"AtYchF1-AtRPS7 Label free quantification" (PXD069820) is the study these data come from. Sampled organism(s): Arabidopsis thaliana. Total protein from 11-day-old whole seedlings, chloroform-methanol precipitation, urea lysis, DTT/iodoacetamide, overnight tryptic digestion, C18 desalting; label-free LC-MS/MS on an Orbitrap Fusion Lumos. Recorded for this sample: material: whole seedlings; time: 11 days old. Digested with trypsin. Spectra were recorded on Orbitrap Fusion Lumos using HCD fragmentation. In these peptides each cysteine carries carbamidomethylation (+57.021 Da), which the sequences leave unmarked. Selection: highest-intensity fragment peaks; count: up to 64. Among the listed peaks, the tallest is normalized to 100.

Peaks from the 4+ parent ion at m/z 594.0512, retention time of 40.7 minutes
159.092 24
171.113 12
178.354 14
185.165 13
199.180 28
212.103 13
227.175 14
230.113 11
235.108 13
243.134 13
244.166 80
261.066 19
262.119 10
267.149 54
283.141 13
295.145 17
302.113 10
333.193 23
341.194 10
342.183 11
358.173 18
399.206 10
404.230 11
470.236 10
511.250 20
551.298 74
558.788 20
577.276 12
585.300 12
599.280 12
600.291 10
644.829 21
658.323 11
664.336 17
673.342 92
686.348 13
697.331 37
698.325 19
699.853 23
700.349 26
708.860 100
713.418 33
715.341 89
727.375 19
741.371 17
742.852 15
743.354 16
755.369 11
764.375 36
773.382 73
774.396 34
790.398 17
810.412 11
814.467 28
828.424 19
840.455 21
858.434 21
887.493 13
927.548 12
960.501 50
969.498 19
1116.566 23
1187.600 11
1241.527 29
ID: QTSPPFGLEAGTAFELKEEGHK
Est. probability: 99%
Elemental formula: C106H161N27O35; Calculated mass: 2372.1648 Da; Precursor error: +4.6 ppm; Explained intensity: 56%; Cleavages seen: 17 of 21; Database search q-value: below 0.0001; Species: Arabidopsis thaliana; Observed mass: 2372.176 Da; Order not shown by the fragments: Q1-T2, G20-K22
Peak assignments:
171.113  internal GL
212.103  b2-H2O
230.113  b2
243.134  internal LE
267.149  y2-NH3
341.194  y3
342.183  internal PPF
399.206  internal PPFG
470.236  y4
511.250  b5
558.788  y9++
585.300  y10-H2O++
599.280  y5
644.829  y11++
658.323  b6
664.336  y12-H2O++
673.342  y12++
686.348  y19+++
697.331  b7-H2O
699.853  y13-H2O++
700.349  y13-NH3++
708.860  y13++
715.341  b7
727.375  y6
764.375  y14-H2O++
773.382  y14++
810.412  b8-H2O
828.424  b8
840.455  y7
858.434  y16++
969.498  y8
1116.566  y9
1187.600  y10